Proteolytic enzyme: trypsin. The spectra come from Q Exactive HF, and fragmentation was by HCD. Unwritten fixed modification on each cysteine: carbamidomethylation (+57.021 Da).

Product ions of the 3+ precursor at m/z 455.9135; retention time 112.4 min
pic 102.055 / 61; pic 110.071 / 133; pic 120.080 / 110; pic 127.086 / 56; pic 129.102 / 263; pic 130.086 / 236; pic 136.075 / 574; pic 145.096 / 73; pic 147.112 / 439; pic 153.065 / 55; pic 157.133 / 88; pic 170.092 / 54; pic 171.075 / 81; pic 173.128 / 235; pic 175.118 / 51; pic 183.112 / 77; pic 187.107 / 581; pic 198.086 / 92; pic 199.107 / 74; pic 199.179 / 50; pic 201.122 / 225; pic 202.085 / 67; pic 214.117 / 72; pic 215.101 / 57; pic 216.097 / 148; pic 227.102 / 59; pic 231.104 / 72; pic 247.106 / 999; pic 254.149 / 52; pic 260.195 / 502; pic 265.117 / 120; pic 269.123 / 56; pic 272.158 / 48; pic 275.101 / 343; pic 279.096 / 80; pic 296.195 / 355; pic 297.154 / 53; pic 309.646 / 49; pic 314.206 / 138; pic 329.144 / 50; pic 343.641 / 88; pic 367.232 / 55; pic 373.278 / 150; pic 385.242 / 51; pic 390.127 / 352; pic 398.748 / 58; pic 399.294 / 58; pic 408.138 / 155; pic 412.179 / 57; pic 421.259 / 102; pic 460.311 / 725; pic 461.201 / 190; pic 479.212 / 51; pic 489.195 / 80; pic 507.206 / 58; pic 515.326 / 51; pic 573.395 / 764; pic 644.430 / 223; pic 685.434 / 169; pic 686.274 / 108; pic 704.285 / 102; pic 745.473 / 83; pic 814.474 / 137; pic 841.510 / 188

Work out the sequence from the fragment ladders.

From precursor m/z 455.9135 and charge 3+, the neutral mass comes to 1364.719 Da.

y ions in order from the C-terminus, measured from water plus a proton (19.018):
y1 147.112: +128.094 = K
y2 260.195: +113.083 = L/I
y3 373.278: +113.083 = L/I
y4 460.311: +87.033 = S
y5 573.395: +113.084 = L/I
y6 644.430: +71.035 = A
y7 745.473: +101.043 = T
Spacing between the final y ion and MH+: 620.25 = an unassigned stretch

b ladder as read from the N-terminus, with a proton (1.007) as the base:
b? 408.138: +407.131 = an unassigned stretch
b? 507.206: +99.068 = V

Between the cleavages of b 507.206 and y 745.473, by the precursor mass: 114.05 = N

Result: (407.131 Da)VNTALSLLK, incomplete where a mass is shown. Each L may be isoleucine.

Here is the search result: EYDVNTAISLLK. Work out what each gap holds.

407.131 Da is EYD, whose residues add up to 407.133.
Calculated mass 1364.719 Da; observed 1364.719 Da.

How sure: very high
Ion assignments: 102.055 (a1); 129.102 (y1-H2O); 130.086 (y1-NH3); 136.075 (immonium Y); 147.112 (y1); 173.128 (internal-IS-CO); 183.112 (internal-IS-H2O); 187.107 (internal-DV-CO); 198.086 (internal-NT-H2O); 201.122 (internal-IS); 214.117 (internal-VN); 215.101 (internal-DV); 216.097 (internal-NT); 254.149 (internal-AIS-H2O); 260.195 (y2); 265.117 (a2); 272.158 (internal-AIS); 275.101 (b2-H2O); 279.096 (internal-YD); 314.206 (y6-NH3^2); 329.144 (internal-DVN); 373.278 (y3); 385.242 (internal-AISL); 390.127 (b3-H2O); 408.138 (b3); 421.259 (y8-H2O^2); 460.311 (y4); 479.212 (a4); 489.195 (b4-H2O); 507.206 (b4); 573.395 (y5); 644.430 (y6); 704.285 (b6-H2O); 745.473 (y7); 841.510 (y8-H2O)